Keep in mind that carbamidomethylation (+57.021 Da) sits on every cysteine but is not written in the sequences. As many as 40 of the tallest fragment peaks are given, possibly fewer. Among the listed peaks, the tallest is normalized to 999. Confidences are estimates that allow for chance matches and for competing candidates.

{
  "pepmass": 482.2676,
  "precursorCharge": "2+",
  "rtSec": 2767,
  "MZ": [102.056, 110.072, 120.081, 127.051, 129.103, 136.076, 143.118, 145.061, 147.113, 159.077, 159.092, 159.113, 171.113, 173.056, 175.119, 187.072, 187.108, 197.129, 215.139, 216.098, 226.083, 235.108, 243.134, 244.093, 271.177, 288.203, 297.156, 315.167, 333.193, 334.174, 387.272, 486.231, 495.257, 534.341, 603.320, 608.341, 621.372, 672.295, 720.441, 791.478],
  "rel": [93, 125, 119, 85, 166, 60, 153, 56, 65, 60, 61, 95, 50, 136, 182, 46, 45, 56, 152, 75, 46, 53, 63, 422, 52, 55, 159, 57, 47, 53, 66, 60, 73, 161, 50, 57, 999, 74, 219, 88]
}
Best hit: GDAVSFVLR
Match confidence: firm, 99%
Precursor mass error: +2.2 ppm
Intensity explained: 68%
Protein match: Integrin alpha-6-like isoform X1 (LOC116297962, A0A6P8IBG7)
Location: 974-982
Stretches of unproven order: G1-D2
Assignments: immonium F (120.08), internal AV-CO (143.12), a2+ (145.06), internal DA-CO (159.08), internal VS-CO (159.11), internal AV (171.11), b2+ (173.06), y1+ (175.12), internal DA (187.07), internal VS (187.11), a3+ (216.10), b3-H2O+ (226.08), internal SF (235.11), b3+ (244.09), y2-NH3+ (271.18), y2+ (288.20), internal VSF (334.17), y3+ (387.27), y4+ (534.34), y5+ (621.37), y6+ (720.44), y7+ (791.48)

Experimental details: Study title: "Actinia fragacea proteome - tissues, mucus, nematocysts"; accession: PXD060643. The sample was taken from Actinia fragacea. Experimental condition: extract: SDT buffer protein extract, trypsin digest. Proteins were proteolysed with trypsin. Instrument = Q Exactive HF; fragmentation = HCD.